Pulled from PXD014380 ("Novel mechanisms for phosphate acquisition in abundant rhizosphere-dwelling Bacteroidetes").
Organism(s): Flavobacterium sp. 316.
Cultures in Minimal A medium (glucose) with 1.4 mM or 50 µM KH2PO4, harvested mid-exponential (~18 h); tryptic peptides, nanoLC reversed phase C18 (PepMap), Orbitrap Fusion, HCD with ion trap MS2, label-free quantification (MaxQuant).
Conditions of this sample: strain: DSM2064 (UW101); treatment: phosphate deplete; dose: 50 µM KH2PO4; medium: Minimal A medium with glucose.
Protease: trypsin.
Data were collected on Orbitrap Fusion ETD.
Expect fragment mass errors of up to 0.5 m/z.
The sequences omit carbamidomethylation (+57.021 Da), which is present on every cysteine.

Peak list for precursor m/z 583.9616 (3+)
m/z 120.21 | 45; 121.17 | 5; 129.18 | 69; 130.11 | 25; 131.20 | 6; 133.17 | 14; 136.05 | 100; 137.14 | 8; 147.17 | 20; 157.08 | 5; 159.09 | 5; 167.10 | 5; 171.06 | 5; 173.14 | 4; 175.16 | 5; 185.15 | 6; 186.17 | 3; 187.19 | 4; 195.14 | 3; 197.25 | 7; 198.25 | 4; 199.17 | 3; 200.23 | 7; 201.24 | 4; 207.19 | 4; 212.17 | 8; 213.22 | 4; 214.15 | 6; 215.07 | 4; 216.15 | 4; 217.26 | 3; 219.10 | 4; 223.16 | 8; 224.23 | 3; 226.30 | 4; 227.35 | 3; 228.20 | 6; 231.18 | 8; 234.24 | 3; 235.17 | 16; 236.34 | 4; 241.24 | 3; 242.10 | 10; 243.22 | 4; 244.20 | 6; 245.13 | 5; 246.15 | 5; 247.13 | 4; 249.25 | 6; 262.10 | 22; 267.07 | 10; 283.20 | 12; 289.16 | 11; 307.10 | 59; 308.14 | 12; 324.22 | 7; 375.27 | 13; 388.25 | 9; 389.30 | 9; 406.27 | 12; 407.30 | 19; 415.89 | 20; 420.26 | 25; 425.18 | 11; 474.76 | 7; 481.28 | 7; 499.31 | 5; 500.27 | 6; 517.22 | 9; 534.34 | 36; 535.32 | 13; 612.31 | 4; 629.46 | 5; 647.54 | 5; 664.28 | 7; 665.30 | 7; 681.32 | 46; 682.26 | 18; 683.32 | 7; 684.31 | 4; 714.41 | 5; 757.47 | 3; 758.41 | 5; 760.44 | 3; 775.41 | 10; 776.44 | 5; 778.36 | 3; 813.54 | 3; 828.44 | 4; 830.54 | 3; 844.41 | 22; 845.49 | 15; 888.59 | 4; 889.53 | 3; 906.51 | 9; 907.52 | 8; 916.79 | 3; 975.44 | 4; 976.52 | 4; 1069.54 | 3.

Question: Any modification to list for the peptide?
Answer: Modifications to report: none.

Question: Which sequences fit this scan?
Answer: KIKFEEMYFNLCK
Confidence in the match: secure, 99%

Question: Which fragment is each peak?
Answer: 136.05 -> immonium Y, 129.18 -> y1-H2O, 307.10 -> y2, 681.32 -> y5, 120.21 -> immonium F, 534.34 -> y4, 420.26 -> y3, 844.41 -> y6, 147.17 -> y1, 682.26 -> y5 isotope, 845.49 -> y6 isotope, 406.27 -> b9+++, 289.16 -> y2-H2O, 775.41 -> b6, 242.10 -> b2, 388.25 -> b6++, 517.22 -> y4-NH3 or b4, 906.51 -> b7, 664.28 -> y5-NH3, 214.15 -> a2, 499.31 -> b4-H2O, 776.44 -> b6 isotope, 975.44 -> y7, 757.47 -> b6-H2O, 1069.54 -> b8